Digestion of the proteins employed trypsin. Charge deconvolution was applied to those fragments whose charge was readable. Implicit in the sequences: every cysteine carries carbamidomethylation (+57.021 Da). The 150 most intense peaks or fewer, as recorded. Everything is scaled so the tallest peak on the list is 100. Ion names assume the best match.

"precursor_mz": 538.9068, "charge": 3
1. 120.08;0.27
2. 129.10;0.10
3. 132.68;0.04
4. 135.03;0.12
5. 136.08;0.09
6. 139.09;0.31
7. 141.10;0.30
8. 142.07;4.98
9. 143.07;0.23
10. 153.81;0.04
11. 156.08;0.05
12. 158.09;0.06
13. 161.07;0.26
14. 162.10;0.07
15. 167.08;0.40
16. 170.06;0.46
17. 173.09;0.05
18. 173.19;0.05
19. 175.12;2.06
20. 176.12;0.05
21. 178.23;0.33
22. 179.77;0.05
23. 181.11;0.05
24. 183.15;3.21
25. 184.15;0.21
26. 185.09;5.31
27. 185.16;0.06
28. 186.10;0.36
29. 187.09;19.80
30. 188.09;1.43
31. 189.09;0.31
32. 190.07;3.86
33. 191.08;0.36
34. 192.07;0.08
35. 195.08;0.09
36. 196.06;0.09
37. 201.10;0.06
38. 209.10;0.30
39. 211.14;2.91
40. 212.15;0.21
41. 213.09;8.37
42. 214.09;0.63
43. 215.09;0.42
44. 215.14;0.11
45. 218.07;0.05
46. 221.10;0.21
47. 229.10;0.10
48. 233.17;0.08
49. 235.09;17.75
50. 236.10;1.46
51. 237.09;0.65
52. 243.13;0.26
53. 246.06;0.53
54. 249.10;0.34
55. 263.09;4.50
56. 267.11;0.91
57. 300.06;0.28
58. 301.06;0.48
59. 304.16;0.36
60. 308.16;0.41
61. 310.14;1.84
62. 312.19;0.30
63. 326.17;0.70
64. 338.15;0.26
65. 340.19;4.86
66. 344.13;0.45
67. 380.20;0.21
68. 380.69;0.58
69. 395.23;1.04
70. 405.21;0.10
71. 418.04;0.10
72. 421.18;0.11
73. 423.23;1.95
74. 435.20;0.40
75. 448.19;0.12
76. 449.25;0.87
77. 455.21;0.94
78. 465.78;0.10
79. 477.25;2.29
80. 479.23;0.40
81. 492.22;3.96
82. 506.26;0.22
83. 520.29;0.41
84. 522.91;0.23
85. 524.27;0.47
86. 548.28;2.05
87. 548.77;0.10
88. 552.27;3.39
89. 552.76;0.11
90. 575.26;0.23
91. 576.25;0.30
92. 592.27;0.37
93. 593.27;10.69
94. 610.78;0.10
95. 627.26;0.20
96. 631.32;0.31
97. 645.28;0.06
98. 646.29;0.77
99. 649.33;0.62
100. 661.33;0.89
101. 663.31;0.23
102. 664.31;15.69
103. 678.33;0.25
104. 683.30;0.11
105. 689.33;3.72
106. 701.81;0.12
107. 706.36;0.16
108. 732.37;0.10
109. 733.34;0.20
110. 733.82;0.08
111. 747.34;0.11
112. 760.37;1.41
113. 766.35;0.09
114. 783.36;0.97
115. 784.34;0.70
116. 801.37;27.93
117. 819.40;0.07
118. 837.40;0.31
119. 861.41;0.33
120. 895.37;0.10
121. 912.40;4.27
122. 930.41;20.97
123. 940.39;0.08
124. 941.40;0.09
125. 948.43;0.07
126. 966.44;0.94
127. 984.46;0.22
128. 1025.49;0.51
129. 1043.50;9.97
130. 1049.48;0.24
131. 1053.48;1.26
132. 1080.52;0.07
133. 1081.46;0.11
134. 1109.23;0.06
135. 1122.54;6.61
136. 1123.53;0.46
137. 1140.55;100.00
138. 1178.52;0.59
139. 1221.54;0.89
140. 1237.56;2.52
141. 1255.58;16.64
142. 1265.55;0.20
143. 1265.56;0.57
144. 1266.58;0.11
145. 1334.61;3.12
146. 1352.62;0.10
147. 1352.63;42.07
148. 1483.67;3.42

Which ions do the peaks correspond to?
mz,ion
1140.55,y10
1352.63,y12
801.37,y7
930.41,y8
235.09,a2
1255.58,y11
664.31,y6
593.27,y5
1043.50,y9
213.09,internal PD
1122.54,y10-H2O
185.09,internal PD-CO
340.19,internal PLE
263.09,b2
912.40,y8-H2O
492.22,y4
689.33,internal PDPLEH
1483.67,y13
552.27,internal PDPLE
183.15,internal PL-CO
1334.61,y12-H2O
211.14,internal PL
1237.56,y11-H2O
477.25,internal PLEH
175.12,y1
548.28,internal PLEHA
423.23,internal PDPL
310.14,internal PDP
236.10,a2 13C
783.36,y7-H2O
455.21,internal DPLE
267.11,internal EH
784.34,y7-NH3
326.17,internal DPL
214.09,internal PD 13C
649.33,internal PLEHAT
1025.49,y9-H2O
344.13,internal MPD
435.20,y3
304.16,y2
186.10,internal PD-CO 13C
249.10,internal EH-H2O
209.10,internal HA
243.13,internal LE
338.15,internal EHA
575.26,y5-H2O
184.15,internal PL-CO 13C
380.20,internal LEH
212.15,internal PL 13C
733.34,y13-H2O²⁺
215.14,internal LE-CO
229.10,internal MP
733.82,y13-NH3²⁺
201.10,internal MP-CO
158.09,y1-NH3
173.09,internal AT
176.12,y1 13C

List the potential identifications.
MMPDPLEHATGMER [very strong, 99%]

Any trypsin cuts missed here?
It has none.

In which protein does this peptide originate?
Cytochrome c oxidase subunit 5B, mitochondrial (LOC118277133, A0A2H1VHM4, Spodoptera frugiperda), residues 30 to 43; number of other genes with the same peptide: 2.